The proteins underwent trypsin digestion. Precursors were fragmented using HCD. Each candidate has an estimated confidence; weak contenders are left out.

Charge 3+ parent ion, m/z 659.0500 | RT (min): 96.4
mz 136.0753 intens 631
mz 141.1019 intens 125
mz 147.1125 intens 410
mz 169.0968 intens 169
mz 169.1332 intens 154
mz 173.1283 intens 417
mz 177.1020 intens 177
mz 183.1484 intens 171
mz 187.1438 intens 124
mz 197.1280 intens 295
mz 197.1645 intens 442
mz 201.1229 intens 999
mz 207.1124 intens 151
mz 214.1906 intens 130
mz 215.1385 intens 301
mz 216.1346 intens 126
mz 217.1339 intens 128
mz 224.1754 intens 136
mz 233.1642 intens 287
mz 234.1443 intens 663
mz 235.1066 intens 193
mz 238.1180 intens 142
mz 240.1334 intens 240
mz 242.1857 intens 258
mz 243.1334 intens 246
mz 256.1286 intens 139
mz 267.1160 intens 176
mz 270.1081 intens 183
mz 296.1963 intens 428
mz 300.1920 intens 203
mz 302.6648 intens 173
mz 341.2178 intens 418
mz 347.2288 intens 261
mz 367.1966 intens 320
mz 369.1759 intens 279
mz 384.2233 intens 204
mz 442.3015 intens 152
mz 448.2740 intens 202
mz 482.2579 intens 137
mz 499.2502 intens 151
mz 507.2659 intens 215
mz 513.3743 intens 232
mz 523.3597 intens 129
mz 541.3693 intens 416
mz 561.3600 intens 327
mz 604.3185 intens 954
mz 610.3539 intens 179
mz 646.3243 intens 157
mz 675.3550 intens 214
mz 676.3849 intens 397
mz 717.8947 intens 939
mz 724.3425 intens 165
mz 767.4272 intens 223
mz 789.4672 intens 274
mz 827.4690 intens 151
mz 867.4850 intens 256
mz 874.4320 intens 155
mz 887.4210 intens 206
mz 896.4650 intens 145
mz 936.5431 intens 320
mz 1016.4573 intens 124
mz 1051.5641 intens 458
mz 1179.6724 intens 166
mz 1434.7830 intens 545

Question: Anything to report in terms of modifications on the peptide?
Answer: Nope.

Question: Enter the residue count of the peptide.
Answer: Peptide length = 18 residues.

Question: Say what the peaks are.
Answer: 147.1125 -> y1 +K, 234.1443 -> y2 +S, 347.2288 -> y3 +L, 448.2740 -> y4 +T, 561.3600 -> y5 +L, 676.3849 -> y6 +D, 789.4672 -> y7 +I, 936.5431 -> y8 +F, 1051.5641 -> y9 +D, 1434.7830 -> y13, 717.8947 -> y13^2, 767.4272 -> y14^2 +V, 867.4850 -> y16^2 +TV, 242.1857 -> b2 +KI, 442.3015 -> b4 +TV, 541.3693 -> b5 +V, 216.1346 -> y2-H2O, 224.1754 -> b2-H2O, 523.3597 -> b5-H2O, 214.1906 -> a2, 513.3743 -> a5, 238.1180 -> int PSA-H2O, 256.1286 -> int PSA, 296.1963 -> int VVP, 300.1920 -> int TVV, 384.2233 -> int PSAK, 499.2502 -> int PSAKD

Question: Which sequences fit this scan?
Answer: KITVVPSAKDFIDLTLSK
How sure: 0.90

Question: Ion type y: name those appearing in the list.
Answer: y1, y2, y3, y4, y5, y6, y7, y8, y9, y13, y14 and y16.

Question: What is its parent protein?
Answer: GTP-binding protein 4 (GTPBP4, Q9BZE4), residues 8 to 25.